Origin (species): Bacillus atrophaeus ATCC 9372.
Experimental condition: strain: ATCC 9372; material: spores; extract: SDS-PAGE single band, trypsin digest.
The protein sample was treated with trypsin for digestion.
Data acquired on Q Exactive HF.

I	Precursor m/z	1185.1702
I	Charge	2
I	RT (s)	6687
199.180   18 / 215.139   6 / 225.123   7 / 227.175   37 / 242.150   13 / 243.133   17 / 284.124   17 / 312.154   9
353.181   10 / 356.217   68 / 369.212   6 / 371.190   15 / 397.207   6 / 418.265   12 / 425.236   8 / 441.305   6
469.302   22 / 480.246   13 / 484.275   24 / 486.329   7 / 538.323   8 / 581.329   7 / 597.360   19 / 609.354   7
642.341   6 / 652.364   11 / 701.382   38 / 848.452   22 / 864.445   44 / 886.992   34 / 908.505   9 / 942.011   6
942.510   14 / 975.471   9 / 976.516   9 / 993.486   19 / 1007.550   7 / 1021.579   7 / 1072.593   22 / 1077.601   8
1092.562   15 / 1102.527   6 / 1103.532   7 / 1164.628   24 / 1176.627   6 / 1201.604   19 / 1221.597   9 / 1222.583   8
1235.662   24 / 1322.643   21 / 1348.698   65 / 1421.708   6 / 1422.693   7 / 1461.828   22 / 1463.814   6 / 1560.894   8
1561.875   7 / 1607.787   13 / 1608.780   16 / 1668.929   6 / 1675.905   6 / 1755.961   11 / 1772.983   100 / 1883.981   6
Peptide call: ILELQPDVILASTKFPENTIK 0.99
Protein: Iron hydroxamate-binding lipoprotein (BATR1942_19455, A0ABM5M3R6) | Taxon: Bacillus atrophaeus
Ion assignments:
701.38 y6
848.45 y7
1077.60 y9
1164.63 y10
1235.66 y11
1461.83 y13
1560.89 y14
1675.91 y15
1772.98 y16
886.99 y16^2
1007.55 y18^2
227.18 b2
356.22 b3
469.30 b4
597.36 b5
908.51 b8
1021.58 b9
1755.96 y16-NH3
1883.98 y17-NH3
942.01 y17-H2O^2
942.51 y17-NH3^2
199.18 a2
441.31 a4
215.14 int(TI)
225.12 int(LE-H2O)
242.15 int(LQ)
243.13 int(LE)
312.15 int(PDV)
353.18 int(ELQ-H2O)
371.19 int(ELQ)
425.24 int(PDVI)
484.28 int(LELQ)
538.32 int(PDVIL)